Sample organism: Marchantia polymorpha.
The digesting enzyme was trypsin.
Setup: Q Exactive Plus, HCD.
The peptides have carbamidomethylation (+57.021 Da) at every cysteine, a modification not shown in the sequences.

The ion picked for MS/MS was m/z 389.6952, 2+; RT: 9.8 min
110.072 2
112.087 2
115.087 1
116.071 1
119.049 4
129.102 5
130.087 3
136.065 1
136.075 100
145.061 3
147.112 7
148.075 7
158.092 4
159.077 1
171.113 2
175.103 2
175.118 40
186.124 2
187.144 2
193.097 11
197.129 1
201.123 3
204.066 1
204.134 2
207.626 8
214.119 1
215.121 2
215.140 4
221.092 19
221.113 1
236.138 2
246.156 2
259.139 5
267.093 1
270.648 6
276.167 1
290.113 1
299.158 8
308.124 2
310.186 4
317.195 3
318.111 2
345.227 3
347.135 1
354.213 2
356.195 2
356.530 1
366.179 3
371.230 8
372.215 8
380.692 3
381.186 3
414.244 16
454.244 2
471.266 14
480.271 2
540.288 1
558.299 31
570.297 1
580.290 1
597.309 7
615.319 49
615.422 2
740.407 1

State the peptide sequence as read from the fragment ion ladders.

With m/z 389.6952 and charge 2+, the precursor has a neutral mass of 777.376 Da.

y ladder, read from the C-terminal end, beginning with water plus a proton (19.018):
y1 175.118: +156.100 = R
y2 246.156: +71.038 = A
y3 317.195: +71.039 = A
y4 414.244: +97.049 = P
y5 471.266: +57.022 = G
y6 558.299: +87.033 = S
y7 615.319: +57.020 = G
From: last y ion; to: whole peptide (MH+); difference: 163.06 = Y

b series | from N-terminus | start H+ (1.007):
b2 221.092: +220.085 = a gap consistent with G + Y
b3 308.124: +87.032 = S

We match the spectrum to YGSGPAAR, calculated mass 777.377 Da.

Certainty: high, 99%
Matched peaks: [(175.12, "y1+"), (246.16, "y2+"), (317.20, "y3+"), (414.24, "y4+"), (207.63, "y4++"), (471.27, "y5+"), (236.14, "y5++"), (558.30, "y6+"), (615.32, "y7+"), (221.09, "b2+"), (308.12, "b3+"), (158.09, "y1-NH3+"), (454.24, "y5-NH3+"), (540.29, "y6-H2O+"), (270.65, "y6-H2O++"), (597.31, "y7-H2O+"), (299.16, "y7-H2O++"), (290.11, "b3-H2O+"), (347.14, "b4-H2O+"), (193.10, "a2+"), (380.69, "prec-H2O++"), (381.19, "prec-NH3++"), (145.06, "int(GS)"), (112.09, "immonium R-NH3"), (136.08, "immonium Y")]